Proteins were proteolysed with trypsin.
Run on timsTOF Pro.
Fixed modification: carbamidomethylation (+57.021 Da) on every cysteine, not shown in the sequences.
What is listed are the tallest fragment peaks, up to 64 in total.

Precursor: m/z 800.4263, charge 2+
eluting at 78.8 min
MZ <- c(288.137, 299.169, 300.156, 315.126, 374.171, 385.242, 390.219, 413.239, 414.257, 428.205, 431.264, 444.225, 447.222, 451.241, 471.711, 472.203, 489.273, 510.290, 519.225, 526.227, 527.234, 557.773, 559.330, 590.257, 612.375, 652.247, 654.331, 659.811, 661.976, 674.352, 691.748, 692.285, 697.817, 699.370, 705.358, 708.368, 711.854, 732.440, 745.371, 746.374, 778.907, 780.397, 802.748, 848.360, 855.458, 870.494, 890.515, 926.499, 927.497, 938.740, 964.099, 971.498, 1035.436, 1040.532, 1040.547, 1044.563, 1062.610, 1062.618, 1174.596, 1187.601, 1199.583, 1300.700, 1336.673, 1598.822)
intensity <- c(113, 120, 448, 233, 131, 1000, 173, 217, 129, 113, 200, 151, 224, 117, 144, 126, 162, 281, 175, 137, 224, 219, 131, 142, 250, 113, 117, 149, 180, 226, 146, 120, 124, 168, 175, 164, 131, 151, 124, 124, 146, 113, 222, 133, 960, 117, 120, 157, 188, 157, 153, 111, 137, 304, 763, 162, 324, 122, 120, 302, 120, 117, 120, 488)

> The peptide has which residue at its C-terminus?
The residue is lysine (K).

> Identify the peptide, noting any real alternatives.
LADIFNAPFTLYSK
Reliability: 99%

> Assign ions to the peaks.
385.24 a4; 855.46 y7; 1040.55 y9; 300.16 b3; 1187.60 y10; 510.29 y4; 674.35 b6; 447.22 int(ADIF); 413.24 b4; 699.37 y12-H2O 2+; 708.37 y12 2+; 926.50 y8; 1300.70 y11; 971.50 b9-H2O